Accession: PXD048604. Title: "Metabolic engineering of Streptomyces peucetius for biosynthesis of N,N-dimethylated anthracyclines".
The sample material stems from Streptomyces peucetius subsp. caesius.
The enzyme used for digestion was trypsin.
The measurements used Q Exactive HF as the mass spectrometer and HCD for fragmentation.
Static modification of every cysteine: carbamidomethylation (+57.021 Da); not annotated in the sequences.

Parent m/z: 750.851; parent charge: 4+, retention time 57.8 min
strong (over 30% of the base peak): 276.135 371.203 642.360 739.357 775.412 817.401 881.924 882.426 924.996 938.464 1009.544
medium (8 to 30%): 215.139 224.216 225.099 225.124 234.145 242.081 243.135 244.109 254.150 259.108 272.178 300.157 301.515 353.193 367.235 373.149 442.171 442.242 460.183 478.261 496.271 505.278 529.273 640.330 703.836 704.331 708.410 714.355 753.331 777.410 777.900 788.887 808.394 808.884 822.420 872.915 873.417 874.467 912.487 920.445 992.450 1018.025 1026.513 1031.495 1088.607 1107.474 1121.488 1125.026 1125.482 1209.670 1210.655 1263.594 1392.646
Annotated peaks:
  215.139 internal EL-28
  225.099 internal HS
  225.124 internal EL-18
  234.145 y2
  243.135 internal EL
  244.109 internal WG
  259.108 b2-17
  276.135 b2
  300.157 internal GEL
  353.193 y3-18
  371.203 y3
  373.149 internal EWG
  442.242 y4
  460.183 internal GSEW
  529.273 y5
  642.360 y6
  703.836 y12^2+
  739.357 y13^2+
  788.887 y14^2+
  808.394 y15-18^2+
  808.884 y15-17^2+
  817.401 y15^2+
  872.915 y16-18^2+
  873.417 y16-17^2+
  881.924 y16^2+
  882.426 y16^2+ isotope
  920.445 y8
  938.464 y17^2+
  1031.495 y19^2+
Best candidate: FQFGGSEWGELEGVANRTDYDLSAHSK (almost certain)
Formula: C132H190N36O45; Intensity explained: 54%; Backbone bonds with an ion: 14 of 26; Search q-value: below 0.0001; From protein: Glycine--tRNA ligase (glyQS, A0ABY6I847); Organism: Streptomyces peucetius; Observed mass: 2999.375 Da; Order not fixed by the main ion series: F1-Q2, F3-W8, G9-E10, N16-D19, Y20-D21, S26-K27